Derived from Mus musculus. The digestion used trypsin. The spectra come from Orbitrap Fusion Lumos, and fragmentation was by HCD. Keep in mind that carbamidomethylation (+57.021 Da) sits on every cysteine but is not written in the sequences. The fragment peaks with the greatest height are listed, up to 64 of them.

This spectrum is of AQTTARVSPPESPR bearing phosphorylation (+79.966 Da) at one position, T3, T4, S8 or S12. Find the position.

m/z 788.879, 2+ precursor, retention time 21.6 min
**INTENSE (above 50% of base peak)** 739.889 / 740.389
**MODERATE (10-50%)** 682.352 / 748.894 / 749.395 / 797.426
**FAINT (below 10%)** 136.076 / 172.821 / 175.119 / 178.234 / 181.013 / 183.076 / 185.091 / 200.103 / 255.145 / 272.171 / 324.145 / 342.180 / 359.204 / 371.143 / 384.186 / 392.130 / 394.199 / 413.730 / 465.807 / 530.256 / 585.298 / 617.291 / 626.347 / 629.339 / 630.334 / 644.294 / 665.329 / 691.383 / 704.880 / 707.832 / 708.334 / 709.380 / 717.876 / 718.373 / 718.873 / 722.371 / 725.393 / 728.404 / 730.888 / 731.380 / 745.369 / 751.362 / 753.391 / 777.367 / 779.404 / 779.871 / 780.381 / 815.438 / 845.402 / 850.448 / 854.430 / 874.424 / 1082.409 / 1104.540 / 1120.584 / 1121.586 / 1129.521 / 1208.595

b6 at 629.339 and b7 at 728.404 can be explained by S8 but not by T4. The signal assigned to y3 at 359.204, y5 at 585.298 and y6 at 682.352 is compatible with S8 and not with S12. The observation of b6 at 629.339 and b7 at 728.404 is consistent with S8 and inconsistent with T3. It is on S8, making the peptide AQTTARVS[+79.9663]PPESPR.

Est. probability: 0.99
Interpreted peaks:
| m/z | ion |
|---|---|
| 175.119 | y1 |
| 272.171 | y2 |
| 359.204 | y3 |
| 585.298 | y5 |
| 682.352 | y6 |
| 200.103 | b2 |
| 629.339 | b6 |
| 728.404 | b7 |
| 255.145 | y2-NH3 |
| 342.180 | y3-NH3 |
| 665.329 | y6-NH3 |
| 850.448 | y8-H3PO4 |
| 183.076 | b2-NH3 |
| 384.186 | b4-H2O |
| 797.426 | b8-H3PO4 |
| 1120.584 | b11-H3PO4 |
| 644.294 | b12-H2O++ |
| 739.889 | p-H3PO4++ |
| 779.871 | p-H2O++ |
| 185.091 | int(SP) |
| 740.389 | p-H3PO4++ isotope |
| 1121.586 | b11-H3PO4 isotope |